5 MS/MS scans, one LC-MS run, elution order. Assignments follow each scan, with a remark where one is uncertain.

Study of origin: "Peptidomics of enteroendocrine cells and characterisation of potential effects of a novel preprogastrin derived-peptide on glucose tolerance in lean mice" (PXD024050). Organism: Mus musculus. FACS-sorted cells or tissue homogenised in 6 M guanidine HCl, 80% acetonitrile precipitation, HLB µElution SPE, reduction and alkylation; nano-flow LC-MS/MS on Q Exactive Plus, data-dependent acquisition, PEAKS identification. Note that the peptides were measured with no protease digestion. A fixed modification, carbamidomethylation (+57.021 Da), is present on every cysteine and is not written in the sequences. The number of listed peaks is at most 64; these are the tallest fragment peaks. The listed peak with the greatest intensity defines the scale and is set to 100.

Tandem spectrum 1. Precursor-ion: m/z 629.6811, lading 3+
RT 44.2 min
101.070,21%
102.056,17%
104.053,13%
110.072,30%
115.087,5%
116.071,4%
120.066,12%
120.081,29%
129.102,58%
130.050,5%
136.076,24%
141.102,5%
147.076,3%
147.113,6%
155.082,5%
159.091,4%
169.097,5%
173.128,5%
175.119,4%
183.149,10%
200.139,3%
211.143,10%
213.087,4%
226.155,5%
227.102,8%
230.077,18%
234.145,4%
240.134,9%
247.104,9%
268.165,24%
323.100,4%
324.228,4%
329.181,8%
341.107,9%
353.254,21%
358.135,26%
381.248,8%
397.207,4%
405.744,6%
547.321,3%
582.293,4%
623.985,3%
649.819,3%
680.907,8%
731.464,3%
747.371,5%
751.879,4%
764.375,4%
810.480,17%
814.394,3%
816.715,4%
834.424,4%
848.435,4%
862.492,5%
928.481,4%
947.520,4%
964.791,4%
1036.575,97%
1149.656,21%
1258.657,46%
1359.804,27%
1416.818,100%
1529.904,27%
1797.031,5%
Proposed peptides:
1. DNQLGPLLPEPKQKPAAA | 90%
Precursor mass error: -2.5 ppm
Matched intensity: 57%
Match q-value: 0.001
Taxon: Mus musculus
Order not shown by the fragments: D1-N2, P6-L7, P9-E10, P11-K14, P15-A18
Matched peaks:
101.070,21% "immonium Q"
102.056,17% "immonium E"
104.053,13% "?"
110.072,30% "?"
115.087,5% "?"
116.071,4% "?"
120.066,12% "?"
120.081,29% "?"
129.102,58% "?"
130.050,5% "?"
136.076,24% "?"
141.102,5% "internal PA-CO"
147.076,3% "?"
147.113,6% "?"
155.082,5% "internal GP"
159.091,4% "?"
169.097,5% "internal PA"
173.128,5% "?"
175.119,4% "?"
183.149,10% "internal PL-CO"
200.139,3% "?"
211.143,10% "internal PL"
213.087,4% "?"
226.155,5% "internal PK"
227.102,8% "internal PE"
230.077,18% "b2"
234.145,4% "?"
240.134,9% "internal PAA"
247.104,9% "?"
268.165,24% "internal LGP"
323.100,4% "?"
324.228,4% "internal PLL"
329.181,8% "y4"
341.107,9% "b3-NH3"
353.254,21% "?"
358.135,26% "b3"
381.248,8% "internal LGPL"
397.207,4% "?"
405.744,6% "y8(2+)"
547.321,3% "?"
582.293,4% "?"
623.985,3% "?"
649.819,3% "?"
680.907,8% "?"
731.464,3% "?"
747.371,5% "?"
751.879,4% "?"
764.375,4% "?"
810.480,17% "y8"
814.394,3% "?"
816.715,4% "?"
834.424,4% "?"
848.435,4% "?"
862.492,5% "?"
928.481,4% "?"
947.520,4% "?"
964.791,4% "?"
1036.575,97% "y10"
1149.656,21% "y11"
1258.657,46% "?"
1359.804,27% "y13"
1416.818,100% "y14"
1529.904,27% "y15"
1797.031,5% "?"

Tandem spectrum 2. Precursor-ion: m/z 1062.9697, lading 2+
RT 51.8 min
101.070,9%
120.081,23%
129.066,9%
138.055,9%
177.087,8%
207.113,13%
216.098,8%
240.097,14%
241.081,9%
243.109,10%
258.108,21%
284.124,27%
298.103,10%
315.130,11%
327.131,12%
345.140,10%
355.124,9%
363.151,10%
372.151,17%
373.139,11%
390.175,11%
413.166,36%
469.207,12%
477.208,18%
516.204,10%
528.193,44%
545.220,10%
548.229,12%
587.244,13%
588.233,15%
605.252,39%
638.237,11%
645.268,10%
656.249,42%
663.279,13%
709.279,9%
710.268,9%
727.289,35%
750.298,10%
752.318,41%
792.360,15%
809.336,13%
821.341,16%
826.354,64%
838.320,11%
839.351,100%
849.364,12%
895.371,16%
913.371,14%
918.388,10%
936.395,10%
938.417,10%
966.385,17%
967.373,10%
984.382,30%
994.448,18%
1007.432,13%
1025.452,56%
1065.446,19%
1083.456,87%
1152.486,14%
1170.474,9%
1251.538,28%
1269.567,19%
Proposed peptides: none found

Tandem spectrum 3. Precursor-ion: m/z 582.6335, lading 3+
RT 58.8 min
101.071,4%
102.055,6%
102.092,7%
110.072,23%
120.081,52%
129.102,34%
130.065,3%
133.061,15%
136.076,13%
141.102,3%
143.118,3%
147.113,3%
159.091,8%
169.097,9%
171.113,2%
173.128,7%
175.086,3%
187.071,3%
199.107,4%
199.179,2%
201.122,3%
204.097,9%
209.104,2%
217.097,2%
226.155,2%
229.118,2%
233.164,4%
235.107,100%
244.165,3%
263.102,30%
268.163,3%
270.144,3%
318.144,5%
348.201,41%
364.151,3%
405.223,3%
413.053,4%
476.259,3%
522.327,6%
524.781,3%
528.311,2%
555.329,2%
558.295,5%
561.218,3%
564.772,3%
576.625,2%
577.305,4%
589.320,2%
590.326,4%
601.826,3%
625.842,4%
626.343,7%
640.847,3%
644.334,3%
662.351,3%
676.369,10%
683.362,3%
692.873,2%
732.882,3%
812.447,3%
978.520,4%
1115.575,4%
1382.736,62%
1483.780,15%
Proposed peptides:
1. DFTPAVHASLDKFLAN | 90%
Precursor mass error: +0.1 ppm
Matched intensity: 64%
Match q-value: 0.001
Taxon: Bos taurus
Order not shown by the fragments: D1-F2, P4-V6, A8-L14
Matched peaks:
101.071,4% "?"
102.055,6% "?"
102.092,7% "?"
110.072,23% "immonium H"
120.081,52% "immonium F"
129.102,34% "?"
130.065,3% "?"
133.061,15% "y1"
136.076,13% "?"
141.102,3% "internal PA-CO"
143.118,3% "internal AV-CO"
147.113,3% "?"
159.091,8% "?"
169.097,9% "internal PA"
171.113,2% "internal AV"
173.128,7% "internal SL-CO"
175.086,3% "?"
187.071,3% "y2-NH3"
199.107,4% "internal TP"
199.179,2% "?"
201.122,3% "internal SL"
204.097,9% "y2"
209.104,2% "internal HA"
217.097,2% "?"
226.155,2% "?"
229.118,2% "internal LD"
233.164,4% "?"
235.107,100% "a2"
244.165,3% "?"
263.102,30% "b2"
268.163,3% "internal PAV"
270.144,3% "internal TPA"
318.144,5% "?"
348.201,41% "?"
364.151,3% "b3"
405.223,3% "internal PAVH"
413.053,4% "?"
476.259,3% "internal PAVHA"
522.327,6% "?"
524.781,3% "?"
528.311,2% "?"
555.329,2% "?"
558.295,5% "y10(2+)"
561.218,3% "?"
564.772,3% "?"
576.625,2% "prec-H2O(3+)"
577.305,4% "?"
589.320,2% "?"
590.326,4% "?"
601.826,3% "?"
625.842,4% "?"
626.343,7% "?"
640.847,3% "?"
644.334,3% "?"
662.351,3% "?"
676.369,10% "?"
683.362,3% "y13-NH3(2+)"
692.873,2% "?"
732.882,3% "?"
812.447,3% "?"
978.520,4% "y9"
1115.575,4% "y10"
1382.736,62% "y13"
1483.780,15% "y14"

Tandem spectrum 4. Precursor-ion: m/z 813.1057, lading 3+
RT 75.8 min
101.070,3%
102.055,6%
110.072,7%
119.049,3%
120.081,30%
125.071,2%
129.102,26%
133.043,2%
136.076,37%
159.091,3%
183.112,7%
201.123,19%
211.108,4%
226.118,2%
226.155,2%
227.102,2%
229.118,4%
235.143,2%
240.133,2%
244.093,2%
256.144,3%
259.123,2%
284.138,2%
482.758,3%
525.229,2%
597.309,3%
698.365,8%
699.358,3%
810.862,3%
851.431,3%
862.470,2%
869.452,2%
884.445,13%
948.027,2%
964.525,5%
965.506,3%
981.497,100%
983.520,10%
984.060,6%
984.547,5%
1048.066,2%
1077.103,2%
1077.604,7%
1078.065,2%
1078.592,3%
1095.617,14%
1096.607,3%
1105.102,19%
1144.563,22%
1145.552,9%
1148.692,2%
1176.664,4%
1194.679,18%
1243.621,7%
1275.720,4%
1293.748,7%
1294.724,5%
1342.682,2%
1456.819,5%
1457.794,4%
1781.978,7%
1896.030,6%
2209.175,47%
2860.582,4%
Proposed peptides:
1. EVGGEALGRLLVVYPWTQRFF | 99%
Precursor mass error: -0.1 ppm
Matched intensity: 78%
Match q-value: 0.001
Order not shown by the fragments: E1-V2, E5-A6, G8-R9, Q18-F21
Matched peaks:
101.070,3% "immonium Q"
102.055,6% "a1"
110.072,7% "?"
119.049,3% "?"
120.081,30% "immonium F"
125.071,2% "?"
129.102,26% "?"
133.043,2% "?"
136.076,37% "immonium Y"
159.091,3% "immonium W"
183.112,7% "?"
201.123,19% "a2"
211.108,4% "b2-H2O"
226.118,2% "?"
226.155,2% "?"
227.102,2% "?"
229.118,4% "b2"
235.143,2% "?"
240.133,2% "?"
244.093,2% "internal GGE"
256.144,3% "internal PW-CO"
259.123,2% "?"
284.138,2% "internal PW"
482.758,3% "b10-H2O(2+)"
525.229,2% "b6-H2O"
597.309,3% "y4"
698.365,8% "y5"
699.358,3% "?"
810.862,3% "?"
851.431,3% "b9-H2O"
862.470,2% "?"
869.452,2% "b9"
884.445,13% "y6"
948.027,2% "y15(2+)"
964.525,5% "b10-H2O"
965.506,3% "b10-NH3"
981.497,100% "y7"
983.520,10% "?"
984.060,6% "?"
984.547,5% "?"
1048.066,2% "y17(2+)"
1077.103,2% "?"
1077.604,7% "b11-H2O"
1078.065,2% "?"
1078.592,3% "b11-NH3"
1095.617,14% "b11"
1096.607,3% "y19-NH3(2+)"
1105.102,19% "y19(2+)"
1144.563,22% "y8"
1145.552,9% "?"
1148.692,2% "?"
1176.664,4% "b12-H2O"
1194.679,18% "b12"
1243.621,7% "y9"
1275.720,4% "b13-H2O"
1293.748,7% "b13"
1294.724,5% "?"
1342.682,2% "y10"
1456.819,5% "b14"
1457.794,4% "?"
1781.978,7% "y14"
1896.030,6% "?"
2209.175,47% "y19"
2860.582,4% "?"

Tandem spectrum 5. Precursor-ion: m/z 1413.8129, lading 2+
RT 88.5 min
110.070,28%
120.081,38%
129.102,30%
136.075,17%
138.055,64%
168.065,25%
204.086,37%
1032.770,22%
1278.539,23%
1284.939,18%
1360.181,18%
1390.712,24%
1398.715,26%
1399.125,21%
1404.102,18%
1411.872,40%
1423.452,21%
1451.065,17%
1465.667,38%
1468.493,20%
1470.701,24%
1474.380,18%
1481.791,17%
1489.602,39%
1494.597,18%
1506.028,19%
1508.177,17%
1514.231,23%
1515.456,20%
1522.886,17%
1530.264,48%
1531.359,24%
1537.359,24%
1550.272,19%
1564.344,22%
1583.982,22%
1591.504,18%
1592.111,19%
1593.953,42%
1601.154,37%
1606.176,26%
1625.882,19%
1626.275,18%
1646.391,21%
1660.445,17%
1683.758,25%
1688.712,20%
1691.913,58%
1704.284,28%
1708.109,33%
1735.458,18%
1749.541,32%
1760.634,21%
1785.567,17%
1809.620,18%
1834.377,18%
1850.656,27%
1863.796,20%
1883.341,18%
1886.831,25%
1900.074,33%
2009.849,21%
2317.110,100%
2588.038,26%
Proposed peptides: no peptide assigned